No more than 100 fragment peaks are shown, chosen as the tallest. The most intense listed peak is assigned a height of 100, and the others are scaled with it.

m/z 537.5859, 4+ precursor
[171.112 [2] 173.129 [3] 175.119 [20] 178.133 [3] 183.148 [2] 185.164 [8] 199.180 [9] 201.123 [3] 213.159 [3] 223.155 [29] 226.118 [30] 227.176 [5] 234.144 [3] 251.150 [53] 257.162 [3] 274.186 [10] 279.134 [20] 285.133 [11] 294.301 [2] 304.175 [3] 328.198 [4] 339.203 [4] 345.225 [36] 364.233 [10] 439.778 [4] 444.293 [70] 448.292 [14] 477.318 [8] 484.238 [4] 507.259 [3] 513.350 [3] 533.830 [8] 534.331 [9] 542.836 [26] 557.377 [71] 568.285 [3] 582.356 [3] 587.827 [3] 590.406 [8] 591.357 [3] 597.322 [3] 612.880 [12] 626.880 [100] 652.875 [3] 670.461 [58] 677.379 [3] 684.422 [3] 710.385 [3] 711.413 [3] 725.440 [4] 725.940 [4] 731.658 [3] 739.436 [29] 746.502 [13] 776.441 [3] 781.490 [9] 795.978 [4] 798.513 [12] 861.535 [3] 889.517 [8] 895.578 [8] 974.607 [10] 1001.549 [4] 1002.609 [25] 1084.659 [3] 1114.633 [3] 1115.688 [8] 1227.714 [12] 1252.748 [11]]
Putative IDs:
1. HLLLLRPPGSPAPQLLVAVR	0.99
Modifications: none
Elemental formula: C100H171N29O23
Error: +2.0 ppm
Intensity explained: 79%
Backbone bonds with an ion: 15 of 19
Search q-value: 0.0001
Precursor neutral mass: 2146.314 Da
Stretches of unproven order: H1-L2, P7-S10
Fragment matches: 171.112 -> internal VA; 175.119 -> y1; 185.164 -> internal LV-CO; 199.180 -> internal LL-CO; 213.159 -> internal LV; 223.155 -> a2; 226.118 -> internal PQ; 227.176 -> internal LL; 251.150 -> b2; 257.162 -> y2-NH3; 274.186 -> y2; 328.198 -> y3-NH3; 339.203 -> internal PQL; 345.225 -> y3; 364.233 -> b3; 439.778 -> y8-NH3 2+; 444.293 -> y4; 448.292 -> y8 2+; 477.318 -> b4; 507.259 -> internal PPGSPA; 533.830 -> b10-H2O 2+; 534.331 -> b10-H2O 2+ isotope; 542.836 -> b10 2+; 557.377 -> y5; 582.356 -> b11-H2O 2+; 590.406 -> b5; 591.357 -> b11 2+; 626.880 -> b12 2+; 670.461 -> y6; 739.436 -> b14 2+; 746.502 -> b6; 781.490 -> y7-NH3; 795.978 -> b15 2+; 798.513 -> y7; 895.578 -> y8; 1084.659 -> b10; 1252.748 -> b12

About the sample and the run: Species of origin: Mus musculus. Recorded for this sample: material: macrophages; treatment: interleukin-4; extract: K-ε-GG ubiquitin remnant peptide enrichment. Protease: trypsin. Instrument used: Q Exactive. Fragmentation used: HCD.